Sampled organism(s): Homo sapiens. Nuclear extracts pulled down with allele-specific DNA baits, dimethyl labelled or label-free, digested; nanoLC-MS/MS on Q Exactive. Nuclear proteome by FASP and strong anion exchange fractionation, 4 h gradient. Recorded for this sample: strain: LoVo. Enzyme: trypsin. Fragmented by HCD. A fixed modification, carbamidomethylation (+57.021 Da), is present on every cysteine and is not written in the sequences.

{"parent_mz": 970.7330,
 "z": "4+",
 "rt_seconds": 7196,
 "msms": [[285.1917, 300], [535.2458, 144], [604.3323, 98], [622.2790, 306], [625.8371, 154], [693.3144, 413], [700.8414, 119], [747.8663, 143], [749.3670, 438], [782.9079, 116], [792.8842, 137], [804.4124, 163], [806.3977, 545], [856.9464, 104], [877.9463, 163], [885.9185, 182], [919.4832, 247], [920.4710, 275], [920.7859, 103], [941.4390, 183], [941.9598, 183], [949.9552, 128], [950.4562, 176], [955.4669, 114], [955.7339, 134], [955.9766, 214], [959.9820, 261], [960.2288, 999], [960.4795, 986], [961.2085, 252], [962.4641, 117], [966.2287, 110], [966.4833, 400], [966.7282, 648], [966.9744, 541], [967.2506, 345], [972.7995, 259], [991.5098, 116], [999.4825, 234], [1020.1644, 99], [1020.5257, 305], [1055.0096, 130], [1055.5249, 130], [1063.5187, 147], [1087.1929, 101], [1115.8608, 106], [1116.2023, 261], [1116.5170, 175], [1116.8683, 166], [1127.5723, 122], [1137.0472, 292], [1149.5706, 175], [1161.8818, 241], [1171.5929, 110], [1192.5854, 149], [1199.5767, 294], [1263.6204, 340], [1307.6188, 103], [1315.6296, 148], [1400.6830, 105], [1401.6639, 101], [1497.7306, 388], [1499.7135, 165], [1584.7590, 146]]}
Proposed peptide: (+43.01)-LKLHSFESHKDEIFQVQWSPHNETILASSGTDR [0.99]
Modifications: carbamylation on the N-terminus
Molecular formula: C171H259N49O55
Monoisotopic mass: 3878.8976 Da
Backbone bonds with an ion: 20 of 32
From protein: Histone-binding protein RBBP4 (RBBP4, Q09028)
Protein's organism: Homo sapiens
Precursor neutral mass: 3878.903 Da
Labelled peaks: b2 = 285.1917, y5 = 535.2458, y6 = 622.2790, b10++ = 625.8371, y7 = 693.3144, y13++ = 700.8414, b12++ = 747.8663, y14++ = 749.3670, y15++ = 792.8842, b13++ = 804.4124, y8 = 806.3977, b14++ = 877.9463, y16++ = 885.9185, y9 = 919.4832, y17-NH3++ = 941.4390, y17++ = 949.9552, y17++ isotope = 950.4562, precursor-H2O++++ = 966.2287, precursor-NH3++++ = 966.4833, precursor-NH3++++ isotope = 966.7282, precursor-NH3++++ 2nd isotope = 966.9744, b16++ = 991.5098, y18++ = 999.4825, y10 = 1020.5257, y19-NH3++ = 1055.0096, b17++ = 1055.5249, y19++ = 1063.5187, y29+++ = 1115.8608, y29+++ isotope = 1116.2023, y20++ = 1137.0472, y11 = 1149.5706, y12 = 1263.6204, y23++ = 1315.6296, y13 = 1400.6830, y14 = 1497.7306, y15 = 1584.7590